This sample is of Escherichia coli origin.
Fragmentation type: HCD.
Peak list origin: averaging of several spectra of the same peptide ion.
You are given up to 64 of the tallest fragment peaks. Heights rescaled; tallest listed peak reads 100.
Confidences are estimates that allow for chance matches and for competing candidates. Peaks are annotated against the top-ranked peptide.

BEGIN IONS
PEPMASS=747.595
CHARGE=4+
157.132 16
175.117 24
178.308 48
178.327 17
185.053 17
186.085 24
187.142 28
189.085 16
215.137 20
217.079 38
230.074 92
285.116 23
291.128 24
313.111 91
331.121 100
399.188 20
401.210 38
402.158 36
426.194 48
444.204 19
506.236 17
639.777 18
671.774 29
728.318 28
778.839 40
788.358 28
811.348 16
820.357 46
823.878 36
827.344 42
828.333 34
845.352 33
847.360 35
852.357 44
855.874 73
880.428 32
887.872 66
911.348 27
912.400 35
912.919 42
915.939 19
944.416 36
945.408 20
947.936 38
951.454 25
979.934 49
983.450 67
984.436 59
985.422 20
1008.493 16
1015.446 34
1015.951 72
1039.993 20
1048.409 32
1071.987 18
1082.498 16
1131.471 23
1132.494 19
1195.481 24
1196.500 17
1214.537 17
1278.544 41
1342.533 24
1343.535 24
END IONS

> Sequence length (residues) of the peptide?
It contains 26 residues.

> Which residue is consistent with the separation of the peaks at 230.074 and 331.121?
The peaks are 101.047 apart, matching threonine (T) with residue mass 101.048.

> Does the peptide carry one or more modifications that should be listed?
Yes. To report: oxidation on M14, oxidation on M21 and oxidation on M23.

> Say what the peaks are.
175.12: y1
401.21: y3
911.35: y7
1048.41: y8
1195.48: y9
1342.53: y10
671.77: y10++
728.32: y11++
778.84: y12++
852.36: y13++
887.87: y14++
944.42: y15++
979.93: y16++
1015.45: y17++
1071.99: y18++
230.07: b2
331.12: b3
444.20: b4
845.35: b8
847.36: y7-CH4SO
1131.47: y9-CH4SO
1278.54: y10-CH4SO
639.78: y10-CH4SO++
820.36: y13-CH4SO++
855.87: y14-CH4SO++
947.94: y16-CH4SO++
983.45: y17-CH4SO++
1039.99: y18-CH4SO++
313.11: b3-H2O
426.19: b4-H2O
827.34: b8-H2O
828.33: b8-NH3
1082.50: b11-H2O
186.09: int GQ
187.14: int TI-CO
189.09: int SE-CO
215.14: int TI
217.08: int SE
402.16: int SEGQ
1015.95: y17++ iso1
1196.50: y9 iso1
1343.54: y10 iso1

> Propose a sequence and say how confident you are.
DNTISEGQIAALAM(ox)TIFFHDM(ox)TM(ox)PER (firm)